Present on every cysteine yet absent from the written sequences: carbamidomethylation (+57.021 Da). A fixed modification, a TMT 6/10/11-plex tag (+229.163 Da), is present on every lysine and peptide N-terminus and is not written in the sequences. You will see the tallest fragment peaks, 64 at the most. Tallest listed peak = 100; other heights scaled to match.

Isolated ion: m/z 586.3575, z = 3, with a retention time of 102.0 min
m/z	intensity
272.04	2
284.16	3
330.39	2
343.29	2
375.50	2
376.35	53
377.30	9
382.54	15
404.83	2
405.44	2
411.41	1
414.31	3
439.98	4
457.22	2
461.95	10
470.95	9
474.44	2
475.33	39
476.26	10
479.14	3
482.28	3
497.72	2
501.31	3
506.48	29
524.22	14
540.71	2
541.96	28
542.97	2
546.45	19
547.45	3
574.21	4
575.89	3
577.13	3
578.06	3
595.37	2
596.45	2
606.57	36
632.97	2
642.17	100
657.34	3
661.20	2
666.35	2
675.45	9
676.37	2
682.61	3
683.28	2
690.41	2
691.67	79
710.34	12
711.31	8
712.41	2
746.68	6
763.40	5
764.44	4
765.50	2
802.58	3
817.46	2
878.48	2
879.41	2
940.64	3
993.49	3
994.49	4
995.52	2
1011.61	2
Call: SIAPQTIAAEAVK
Assignment confidence: 99%
Calculated mass: 1756.0500 Da; Precursor error: +0.4 ppm; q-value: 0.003; Organism: Paratrimastix pyriformis; Neutral mass: 1756.051 Da; Peptide ends: one end was not made by the enzyme
Peaks accounted for: 642.17 b11^2, 691.67 b12^2, 376.35 y1, 475.33 y2, 606.57 b10^2, 506.48 b8^2, 541.96 b9^2, 546.45 y3, 476.26 y2 isotope, 461.95 b7-18^2, 675.45 y4, 377.30 y1 isotope, 470.95 b7^2, 547.45 y3 isotope, 501.31 b3, 414.31 b6^2, 940.64 b7, 676.37 y4 isotope, 817.46 y6, 1011.61 b8

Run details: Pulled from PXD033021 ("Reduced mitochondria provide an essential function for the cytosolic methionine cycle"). Species sampled: Paratrimastix pyriformis. Conditions of this sample: material: cells; tmt channels: differential centrifugation subcellular fractions (LOPIT). Peptides were generated by digestion with trypsin. Which instrument and fragmentation? Orbitrap Fusion and CID. MS2 resolution: low (0.5 m/z tolerance).